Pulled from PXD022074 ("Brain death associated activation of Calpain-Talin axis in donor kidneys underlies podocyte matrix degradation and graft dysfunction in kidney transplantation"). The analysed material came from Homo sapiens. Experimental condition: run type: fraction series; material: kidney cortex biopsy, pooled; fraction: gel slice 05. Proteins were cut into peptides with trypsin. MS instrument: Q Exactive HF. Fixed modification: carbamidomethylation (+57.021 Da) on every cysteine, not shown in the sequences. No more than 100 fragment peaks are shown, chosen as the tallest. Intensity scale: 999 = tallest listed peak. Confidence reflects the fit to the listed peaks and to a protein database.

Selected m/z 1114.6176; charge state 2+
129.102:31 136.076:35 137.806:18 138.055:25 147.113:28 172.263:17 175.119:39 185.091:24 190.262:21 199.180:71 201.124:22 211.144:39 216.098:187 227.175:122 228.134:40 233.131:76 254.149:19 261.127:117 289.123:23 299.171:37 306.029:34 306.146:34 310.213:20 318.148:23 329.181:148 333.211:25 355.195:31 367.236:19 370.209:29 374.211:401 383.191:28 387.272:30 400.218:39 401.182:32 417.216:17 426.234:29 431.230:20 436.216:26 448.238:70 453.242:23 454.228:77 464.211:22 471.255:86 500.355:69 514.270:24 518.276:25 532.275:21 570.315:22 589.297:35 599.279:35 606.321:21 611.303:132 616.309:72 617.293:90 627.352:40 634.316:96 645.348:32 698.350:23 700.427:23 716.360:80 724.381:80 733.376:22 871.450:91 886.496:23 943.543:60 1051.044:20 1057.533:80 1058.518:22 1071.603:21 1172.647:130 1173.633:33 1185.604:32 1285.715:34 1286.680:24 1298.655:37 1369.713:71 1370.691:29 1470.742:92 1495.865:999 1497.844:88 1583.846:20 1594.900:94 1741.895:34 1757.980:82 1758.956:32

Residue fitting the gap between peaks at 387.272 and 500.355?
Gap of 113.083 observed, consistent with residue mass 113.084 for leucine or isoleucine (L/I).

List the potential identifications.
TNLAAYVPLLTQGWAEILVR (0.90)

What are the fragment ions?
1495.865 y13, 216.098 b2, 329.181 b3, 1172.647 y10, 227.175 int(LL), 634.316 b6, 617.293 b6-NH3, 471.255 b5, 1757.980 y15, 716.360 b7-NH3, 454.228 b5-NH3, 616.309 b6-H2O, 199.180 int(LL-CO), 500.355 y4, 228.134 int(NL), 211.144 int(PL), 400.218 b4, 175.119 y1, 299.171 int(NLA), 136.076 immonium Y, 1285.715 b12, 306.146 int(AAY), 387.272 y3, 370.209 int(NLAA), 383.191 b4-NH3, 453.242 b5-H2O, 700.427 y6, 733.376 b7, 1071.603 y9, 606.321 a6, 310.213 int(VPL), 431.230 int(AYVP)

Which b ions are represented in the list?
b2, b3, b4, b5, b6, b7 and b12.

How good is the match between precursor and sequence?
The calculated value is m/z 1114.6255, and the resulting error is -7.1 ppm.

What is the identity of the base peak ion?
m/z 1495.865 is identified as y13, representing the last 13 residues (PLLTQGWAEILVR), charge 1+.

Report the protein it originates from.
Tuberin (TSC2, P49815), residues 1181 to 1200.